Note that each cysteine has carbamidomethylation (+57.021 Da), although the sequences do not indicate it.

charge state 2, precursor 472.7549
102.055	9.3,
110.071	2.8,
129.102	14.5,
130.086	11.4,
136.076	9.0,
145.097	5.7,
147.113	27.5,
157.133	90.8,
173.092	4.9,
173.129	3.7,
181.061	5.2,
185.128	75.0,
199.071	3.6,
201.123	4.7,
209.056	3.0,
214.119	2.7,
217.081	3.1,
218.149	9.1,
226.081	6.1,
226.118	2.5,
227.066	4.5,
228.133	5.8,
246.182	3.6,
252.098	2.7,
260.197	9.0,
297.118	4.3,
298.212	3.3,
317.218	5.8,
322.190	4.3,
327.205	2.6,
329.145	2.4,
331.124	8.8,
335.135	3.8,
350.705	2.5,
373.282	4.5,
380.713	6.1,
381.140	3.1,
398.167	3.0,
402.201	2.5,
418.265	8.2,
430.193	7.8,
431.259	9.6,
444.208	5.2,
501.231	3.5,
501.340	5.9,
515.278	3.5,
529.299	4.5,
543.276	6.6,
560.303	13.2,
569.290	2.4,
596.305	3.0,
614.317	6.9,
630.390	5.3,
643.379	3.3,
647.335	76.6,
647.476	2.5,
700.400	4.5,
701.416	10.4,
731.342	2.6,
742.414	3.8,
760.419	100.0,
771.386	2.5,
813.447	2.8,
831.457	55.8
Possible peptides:
1. ENAEQLLK	0.90
Molecular formula: C40H69N11O15 | Calculated monoisotopic mass: 943.4975 Da | Error: -2.3 ppm | Matched intensity: 16% | Bond coverage: 6 of 7 | Measured neutral mass: 943.495 Da
Ion assignments:
147.113: y1 +K
260.197: y2 +L
373.282: y3 +L
501.340: y4 +Q
630.390: y5 +E
701.416: y6 +A
129.102: y1-H2O
130.086: y1-NH3
226.081: b2-H2O
227.066: b2-NH3
297.118: b3-H2O
102.055: a1
Probably co-isolated: LALSENVAK, 2+, precursor 472.77. Ions: b2 185.128, y2 218.149, b3 298.212, y3 317.218, y4 431.259, y5 560.303, y6 647.335, y7 760.419, y8 831.457

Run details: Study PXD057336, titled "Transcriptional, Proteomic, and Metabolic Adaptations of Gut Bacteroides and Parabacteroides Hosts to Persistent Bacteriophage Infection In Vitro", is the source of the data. Cleavage enzyme: trypsin. How were the spectra acquired? On Orbitrap Exploris 480, using HCD.